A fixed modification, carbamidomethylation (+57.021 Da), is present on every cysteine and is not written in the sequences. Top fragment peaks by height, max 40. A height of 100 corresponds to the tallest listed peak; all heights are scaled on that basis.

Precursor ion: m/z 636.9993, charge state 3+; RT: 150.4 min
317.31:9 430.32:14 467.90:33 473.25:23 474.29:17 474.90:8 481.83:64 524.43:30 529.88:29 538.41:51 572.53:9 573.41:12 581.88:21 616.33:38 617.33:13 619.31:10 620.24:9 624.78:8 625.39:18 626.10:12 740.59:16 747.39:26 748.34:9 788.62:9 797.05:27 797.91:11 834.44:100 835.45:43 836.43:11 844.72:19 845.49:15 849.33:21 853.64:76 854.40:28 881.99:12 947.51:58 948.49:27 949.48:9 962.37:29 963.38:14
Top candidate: VDKNDYNILSMWILGK (very high, 99%)
Molecular formula: C87H137N21O25S
Monoisotopic mass: 1907.9815 Da
Precursor mass error: -2.9 ppm
Share of listed intensity explained: 68%
Bonds covered: 9 of 15
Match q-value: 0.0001
Residues the ladder does not order: V1-N7
Fragment matches: 317.31 (y3); 430.32 (y4); 481.83 (b8²⁺); 538.41 (b9²⁺); 581.88 (b10²⁺); 616.33 (y5); 617.33 (y5+i); 740.59 (b12²⁺); 747.39 (y6); 748.34 (y6+i); 797.05 (b13²⁺); 834.44 (y7); 835.45 (y7+i); 849.33 (b7); 853.64 (b14²⁺); 881.99 (b15²⁺); 947.51 (y8); 948.49 (y8+i); 962.37 (b8); 963.38 (b8+i)

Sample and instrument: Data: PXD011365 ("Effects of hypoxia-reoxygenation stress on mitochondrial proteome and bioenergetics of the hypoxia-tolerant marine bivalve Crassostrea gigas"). In terms of species, the sample is from Magallana gigas. Sample conditions: material: gill mitochondria; extract: phosphoprotein-enriched mitochondrial proteins. The digestion used trypsin. The fragments were produced by CID. Low-resolution MS/MS; allow 0.5 m/z on fragment masses.